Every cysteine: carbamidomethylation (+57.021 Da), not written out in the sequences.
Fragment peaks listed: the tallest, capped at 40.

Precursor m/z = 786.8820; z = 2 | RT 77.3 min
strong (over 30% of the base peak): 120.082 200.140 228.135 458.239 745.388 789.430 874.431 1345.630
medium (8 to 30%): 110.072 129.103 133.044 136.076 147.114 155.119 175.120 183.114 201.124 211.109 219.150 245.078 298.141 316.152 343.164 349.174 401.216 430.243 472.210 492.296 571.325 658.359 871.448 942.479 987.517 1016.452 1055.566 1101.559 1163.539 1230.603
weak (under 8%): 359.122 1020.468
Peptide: NLDENLESSLGPER
ID confidence: very high
Could also be: -
PTMs: none | Formula: C64H105N19O27 | Theoretical neutral mass: 1571.7427 Da | Precursor error: +4.3 ppm | Intensity explained: 56% | Bond coverage: 11 of 13 | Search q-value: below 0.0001 | Protein's organism: Candida albicans | Precursor neutral mass: 1571.749 Da | Residues whose order the peaks leave open: N1-L2, P12-E13
What each peak is: 175.120: y1, 183.114: int SL-H2O, 200.140: a2, 201.124: int SL, 211.109: b2-NH3, 228.135: b2, 245.078: int DE, 343.164: b3, 359.122: int DEN, 401.216: y3, 458.239: y4, 472.210: b4, 571.325: y5, 658.359: y6, 745.388: y7, 874.431: y8, 987.517: y9, 1101.559: y10, 1230.603: y11, 1345.630: y12

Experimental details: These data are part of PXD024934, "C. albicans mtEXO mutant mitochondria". Sample species: Candida albicans. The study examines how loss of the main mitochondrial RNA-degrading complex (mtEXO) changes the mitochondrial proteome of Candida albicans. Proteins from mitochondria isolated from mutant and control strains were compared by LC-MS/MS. Experimental condition: material: isolated mitochondria; extract: FASP trypsin digest. The peptides result from digestion with trypsin. MS instrument: LTQ Orbitrap Elite | fragmentation: HCD.